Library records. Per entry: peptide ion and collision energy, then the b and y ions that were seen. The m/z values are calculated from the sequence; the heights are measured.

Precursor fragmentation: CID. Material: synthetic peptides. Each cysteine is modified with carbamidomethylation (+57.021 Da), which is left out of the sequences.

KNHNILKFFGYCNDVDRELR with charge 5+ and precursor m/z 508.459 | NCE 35
165.4205 1 b4(3+)
175.1190 4 y1
190.6057 1 b3(2+)
191.7871 1 y4(3+)
203.1152 1 b5(3+)
209.1264 1 y3(2+)
230.1294 2 y5(3+)
240.8099 1 b6(3+)
243.1452 1 b2
247.6271 4 b4(2+)
263.1522 1 y6(3+)
287.1770 17 y4(2+)
288.2030 27 y2
304.1692 13 b5(2+)
332.5310 1 b8(3+)
339.5088 1 y8(3+)
344.6905 5 y5(2+)
360.7112 3 b6(2+)
380.2041 6 b3
381.5538 4 b9(3+)
392.8524 20 y9(3+)
394.2247 45 y6(2+)
400.5610 3 b10(3+)
417.2456 2 y3
447.2068 11 y10(3+)
451.7382 21 y7(2+)
454.9154 21 b11(3+)
466.2140 3 y11(3+)
494.2470 8 b4
498.2929 16 b8(2+)
508.7596 1 y8(2+)
515.2368 2 y12(3+)
546.2733 3 b13(3+)
564.2596 8 y13(3+)
571.8271 6 b9(2+)
573.3467 5 y4
584.6156 15 b14(3+)
588.7750 100 y9(2+)
600.3378 16 b10(2+)
606.9579 13 y14(3+)
607.3311 13 b5
617.6384 2 b15(3+)
644.6526 50 y15(3+)
655.9807 2 b16(3+)
670.3066 16 y10(2+)
681.8695 37 b11(2+)
682.3473 37 y16(3+)
688.3737 1 y5
698.8173 15 y11(2+)
720.3616 10 y17(3+)
720.4152 10 b6
751.0286 1 b18(3+)
761.8848 5 b12(2+)
772.3516 5 y12(2+)
787.4421 1 y6
804.0622 1 y19(3+)
818.9063 1 b13(2+)
845.8857 16 y13(2+)
848.5101 1 b7
876.4197 1 b14(2+)
902.4690 1 y7
909.9332 1 y14(2+)
925.9540 1 b15(2+)
983.4674 1 b16(2+)
995.5785 1 b8
1016.5120 1 y8
1142.6470 1 b9
1182.5813 1 b19(2+)
1199.6683 1 b10

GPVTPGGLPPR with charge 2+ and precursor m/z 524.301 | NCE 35
155.0815 1 b2
175.1190 3 y1
254.1499 4 b3
270.1686 1 y5(2+)
272.1717 1 y2
347.2057 8 y7(2+)
355.1976 26 b4
369.2245 19 y3
397.7296 13 y8(2+)
447.2638 2 y9(2+)
452.2504 2 b5
482.3085 3 y4
509.2718 3 b6
539.3300 2 y5
566.2933 1 b7
596.3515 4 y6
679.3774 44 b8
693.4042 100 y7
776.4301 1 b9
794.4519 19 y8
873.4828 1 b10
893.5203 3 y9

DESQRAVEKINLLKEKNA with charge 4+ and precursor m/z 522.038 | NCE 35
197.1150 1 y5(3+)
204.0979 8 y2
231.1214 1 y4(2+)
245.0768 56 b2
272.5044 2 y7(3+)
295.1689 9 y5(2+)
332.1089 12 b3
332.1928 12 y3
344.1565 12 b6(2+)
348.2133 1 y9(3+)
348.5087 1 b9(3+)
351.7109 5 y6(2+)
386.2034 8 b10(3+)
390.9117 6 y10(3+)
393.6907 10 b7(2+)
408.2529 6 y7(2+)
424.2177 3 b11(3+)
433.9259 8 y11(3+)
458.2120 6 b8(2+)
460.1674 8 b4
461.2354 74 y4
465.2744 16 y8(2+)
466.9487 17 y12(3+)
490.6277 23 y13(3+)
522.2595 1 b9(2+)
542.3054 23 b14(3+)
542.6614 23 y14(3+)
578.8015 44 b10(2+)
585.3196 100 b15(3+)
585.3476 100 y15(3+)
585.8639 84 y10(2+)
589.3304 82 y5
628.0179 86 b16(3+)
635.8229 22 b11(2+)
650.3852 88 y11(2+)
657.3725 39 y17(3+)
666.0322 46 b17(3+)
687.3057 23 b6
692.3650 42 b12(2+)
699.9194 25 y12(2+)
702.4145 21 y6
735.4379 14 y13(2+)
748.9070 15 b13(2+)
786.3741 24 b7
812.9545 6 b14(2+)
813.4885 4 y14(2+)
815.4985 8 y7
877.4758 4 b15(2+)
877.5178 4 y15(2+)
915.4166 21 b8
921.0338 1 y16(2+)
929.5414 9 y8
941.5233 1 b16(2+)
998.5447 1 b17(2+)
1042.6255 3 y9
1043.5116 2 b9
1156.5957 1 b10
1398.8315 1 y12
1469.8687 1 y13

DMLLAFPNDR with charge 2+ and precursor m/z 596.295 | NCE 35
175.1190 1 y1
247.0747 9 b2
290.1459 1 y2
324.6586 1 y5(2+)
360.1588 32 b3
360.1772 32 y6(2+)
404.1888 1 y3
416.7192 1 y7(2+)
473.2428 52 b4
473.2613 52 y8(2+)
501.2416 63 y4
538.7815 1 y9(2+)
544.2800 83 b5
648.3100 100 y5
691.3484 51 b6
719.3471 69 y6
788.4011 1 b7
832.4312 33 y7
902.4440 1 b8
945.5153 4 y8
1017.4710 1 b9

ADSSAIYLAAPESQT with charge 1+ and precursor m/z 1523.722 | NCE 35
432.1725 1 b5
464.1987 1 y4
545.2566 1 b6
561.2515 29 y5
632.2886 31 y6
703.3257 12 y7
708.3199 2 b7
816.4098 12 y8
821.4039 11 b8
892.4411 32 b9
963.4782 100 b10
979.4731 25 y9
1060.5310 1 b11
1092.5571 4 y10
1163.5942 2 y11
1189.5735 5 b12
1250.6263 1 y12
1276.6056 8 b13
1337.6583 2 y13
1404.6642 39 b14
1452.6853 1 y14

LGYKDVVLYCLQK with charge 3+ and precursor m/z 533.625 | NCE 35
171.1128 1 b2
231.6392 1 b4(2+)
274.6467 2 y4(2+)
275.1714 4 y2
289.1526 1 b5(2+)
334.1761 1 b3
338.6869 3 b6(2+)
356.1783 39 y5(2+)
388.2211 57 b7(2+)
388.2554 57 y3
412.7204 86 y6(2+)
444.7631 81 b8(2+)
462.2546 7 y7(2+)
462.2711 7 b4
511.7888 2 y8(2+)
526.2947 14 b9(2+)
548.2861 28 y4
569.3022 1 y9(2+)
577.2980 2 b5
606.3101 11 b10(2+)
633.3497 1 y10(2+)
662.8521 10 b11(2+)
676.3665 32 b6
711.3494 100 y5
714.8814 5 y11(2+)
726.8814 57 b12(2+)
743.3922 8 y12(2+)
775.4349 87 b7
824.4335 65 y6
888.5189 24 b8
923.5019 1 y7
1051.5823 2 b9
1137.5973 1 y9
1211.6129 1 b10
1324.6970 1 b11

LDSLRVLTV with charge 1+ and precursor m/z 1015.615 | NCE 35
316.1503 1 b3
429.2344 1 b4
431.2864 1 y4
585.3355 5 b5
587.3875 1 y5
684.4039 2 b6
700.4716 1 y6
787.5036 100 y7
797.4880 2 b7
898.5356 4 b8
902.5306 1 y8

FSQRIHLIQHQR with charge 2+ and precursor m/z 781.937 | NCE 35
235.1077 1 b2
303.1775 10 y2
363.1663 3 b3
385.2088 1 b6(2+)
440.2365 20 y3
441.7509 5 b7(2+)
466.2647 3 y7(2+)
498.2929 5 b8(2+)
519.2674 39 b4
522.8067 1 y8(2+)
562.3222 8 b9(2+)
568.2950 40 y4
600.8572 18 y9(2+)
630.8516 19 b10(2+)
632.3515 18 b5
664.8865 19 y10(2+)
681.3791 50 y5
694.8809 37 b11(2+)
708.4026 13 y11(2+)
769.4104 26 b6
794.4631 37 y6
882.4944 29 b7
931.5220 100 y7
995.5785 53 b8
1044.6061 76 y8
1123.6371 63 b9
1200.7073 2 y9
1260.6960 34 b10
1328.7659 1 y10
1388.7546 56 b11
1415.7979 1 y11

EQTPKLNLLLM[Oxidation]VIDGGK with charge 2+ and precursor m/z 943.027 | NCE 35
261.1557 1 y3
359.1561 3 b3
376.1827 12 y4
456.2089 2 b4
481.2730 1 y9(2+)
489.2667 13 y5
519.3031 2 b9(2+)
537.8150 2 y10(2+)
575.8452 2 b10(2+)
584.3038 3 b5
588.3351 13 y6
649.3629 3 b11(2+)
651.3785 9 y12(2+)
697.3879 9 b6
715.4260 10 y13(2+)
735.3705 18 y7
755.4391 10 b13(2+)
763.9524 100 y14(2+)
811.4308 7 b7
814.4762 23 y15(2+)
841.4633 4 b15(2+)
848.4546 29 y8
869.9741 26 b16(2+)
878.5055 38 y16(2+)
961.5387 15 y9
1037.5990 8 b9
1074.6228 14 y10
1150.6830 10 b10
1188.6656 32 y11
1297.7184 4 b11
1301.7498 20 y12
1396.7869 8 b12
1429.8447 3 y13
1509.8710 13 b13
1526.8975 26 y14
1624.8978 34 b14
1627.9452 5 y15
1681.9193 1 b15
1738.9408 4 b16
1756.0037 1 y16

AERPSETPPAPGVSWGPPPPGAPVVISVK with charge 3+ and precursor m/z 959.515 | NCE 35
333.2133 1 y3
357.1881 1 b3
386.1852 1 b7(2+)
406.7657 1 y8(2+)
446.2973 2 y4
483.8028 3 y10(2+)
532.3292 21 y11(2+)
541.2729 1 b5
545.3657 1 y5
567.2829 1 b11(2+)
580.8555 14 y12(2+)
595.7936 1 b12(2+)
629.3819 100 y13(2+)
644.4341 1 y6
645.3279 2 b13(2+)
657.8926 14 y14(2+)
670.3155 2 b6
688.8439 2 b14(2+)
741.4869 3 y7
750.9323 8 y15(2+)
771.3632 15 b7
781.8835 12 b15(2+)
794.4483 7 y16(2+)
810.3943 45 b16(2+)
812.5240 3 y8
843.9825 1 y17(2+)
858.9207 20 b17(2+)
868.4159 1 b8
869.5455 1 y9
907.4470 3 b18(2+)
921.0197 53 y19(2+)
965.4687 1 b9
966.5983 6 y10
1005.0646 1 y21(2+)
1033.0105 1 b21(2+)
1036.5059 29 b10
1053.5909 34 y22(2+)
1063.6510 18 y11
1117.0554 1 b23(2+)
1133.5586 1 b11
1160.7037 22 y12
1168.6361 1 y24(2+)
1190.5801 1 b12
1216.1239 2 b25(2+)
1257.7566 35 y13
1289.6484 8 b13
1314.7780 20 y14
1316.1819 10 b27(2+)
1338.7290 1 y27(2+)
1365.7162 2 b28(2+)
1376.6804 5 b14
1500.8573 2 y15
1562.7598 10 b15
1587.8893 3 y16
1619.7812 37 b16
1716.8340 1 b17
1841.0320 1 y19

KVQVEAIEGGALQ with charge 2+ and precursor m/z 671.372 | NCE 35
228.1707 3 b2
260.1605 20 y2
328.1923 1 b6(2+)
331.1976 2 y3
356.2292 5 b3
388.2191 3 y4
445.2405 21 y5
449.2556 1 b8(2+)
455.2976 17 b4
506.2771 6 b10(2+)
541.7957 28 b11(2+)
574.2831 73 y6
584.3402 29 b5
598.3377 33 b12(2+)
655.3774 25 b6
687.3672 18 y7
758.4043 22 y8
768.4614 100 b7
887.4469 20 y9
897.5040 47 b8
954.5255 8 b9
986.5153 11 y10
1011.5469 11 b10
1082.5841 67 b11
1114.5739 5 y11
1195.6681 100 b12
1213.6423 1 y12

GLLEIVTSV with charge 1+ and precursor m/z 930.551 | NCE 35
284.1969 1 b3
306.1660 1 y3
405.2344 1 y4
413.2395 7 b4
518.3184 3 y5
526.3235 27 b5
625.3920 74 b6
647.3610 3 y6
726.4396 96 b7
760.4451 4 y7
813.4716 100 b8

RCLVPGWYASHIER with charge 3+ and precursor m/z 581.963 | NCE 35
175.1190 6 y1
209.1264 1 y3(2+)
265.1494 1 b4(2+)
277.6559 16 y4(2+)
304.1616 11 y2
317.1390 2 b2
321.1719 10 y5(2+)
342.1865 4 b6(2+)
356.6905 14 y6(2+)
417.2456 24 y3
430.2231 9 b3
435.2262 22 b7(2+)
438.2221 34 y7(2+)
516.7578 26 b8(2+)
529.2915 94 b4
531.2618 18 y8(2+)
552.2764 21 b9(2+)
554.3045 40 y4
595.7924 4 b10(2+)
608.2989 31 y10(2+)
641.3365 77 y5
657.8331 1 y11(2+)
664.3218 12 b11(2+)
683.3657 49 b6
712.3737 100 y6
714.3751 5 y12(2+)
785.3852 23 b13(2+)
794.3904 4 y13(2+)
869.4451 68 b7
875.4370 56 y7
1032.5084 14 b8
1061.5164 2 y8
1103.5455 6 b9
1118.5377 4 y9
1190.5775 3 b10
1215.5906 5 y10
1314.6589 1 y11
1327.6365 1 b11